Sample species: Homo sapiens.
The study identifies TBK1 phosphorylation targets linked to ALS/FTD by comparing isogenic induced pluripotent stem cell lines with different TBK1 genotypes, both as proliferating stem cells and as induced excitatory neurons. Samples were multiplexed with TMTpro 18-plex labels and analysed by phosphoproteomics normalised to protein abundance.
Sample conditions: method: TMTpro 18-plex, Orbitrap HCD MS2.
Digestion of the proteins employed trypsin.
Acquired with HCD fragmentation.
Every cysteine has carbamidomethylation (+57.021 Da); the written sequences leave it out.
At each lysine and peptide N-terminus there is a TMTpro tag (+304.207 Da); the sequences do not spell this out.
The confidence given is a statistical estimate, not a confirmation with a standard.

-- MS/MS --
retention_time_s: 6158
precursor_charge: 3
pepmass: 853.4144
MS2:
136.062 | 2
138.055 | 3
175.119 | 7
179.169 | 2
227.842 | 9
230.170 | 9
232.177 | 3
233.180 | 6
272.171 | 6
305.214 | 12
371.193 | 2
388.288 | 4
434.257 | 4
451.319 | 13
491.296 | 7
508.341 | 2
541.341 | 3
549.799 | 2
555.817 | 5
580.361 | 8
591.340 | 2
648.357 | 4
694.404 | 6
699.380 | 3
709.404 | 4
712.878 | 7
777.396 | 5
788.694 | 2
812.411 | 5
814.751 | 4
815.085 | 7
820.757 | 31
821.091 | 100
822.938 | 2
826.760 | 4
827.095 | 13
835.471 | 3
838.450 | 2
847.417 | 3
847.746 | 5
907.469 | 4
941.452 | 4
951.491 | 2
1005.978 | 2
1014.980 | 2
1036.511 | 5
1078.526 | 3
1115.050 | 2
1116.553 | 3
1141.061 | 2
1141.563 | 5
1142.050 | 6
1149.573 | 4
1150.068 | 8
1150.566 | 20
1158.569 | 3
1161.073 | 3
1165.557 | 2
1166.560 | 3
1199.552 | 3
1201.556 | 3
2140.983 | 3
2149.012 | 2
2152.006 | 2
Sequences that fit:
1) EKDEANEES(ph)EEEK	high, 99%
Molecular formula: C85[13C]21H172N19[15N]6O44P
Calculated mass: 2557.2254 Da
Bonds covered: 11 of 12
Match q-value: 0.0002
Protein match: Protein FAM161A (FAM161A, Q3B820)
Protein positions: 642-654
Observed mass: 2557.221 Da
Order not fixed by the main ion series: K2-D3
Fragment matches: {"305.21": "tag ion", "434.26": "b1", "451.32": "y1", "491.30": "b3(2+)", "555.82": "b4(2+)", "580.36": "y2", "591.34": "b5(2+)", "648.36": "b6(2+)", "709.40": "y3", "712.88": "b7(2+)", "777.40": "b8(2+)", "820.76": "parent-H3PO4(3+)", "838.45": "y4", "847.42": "parent-H2O(3+)", "847.75": "parent-NH3(3+)", "907.47": "y5-H3PO4", "1036.51": "y6-H3PO4", "1165.56": "y7-H3PO4", "1166.56": "y7-H3PO4+i"}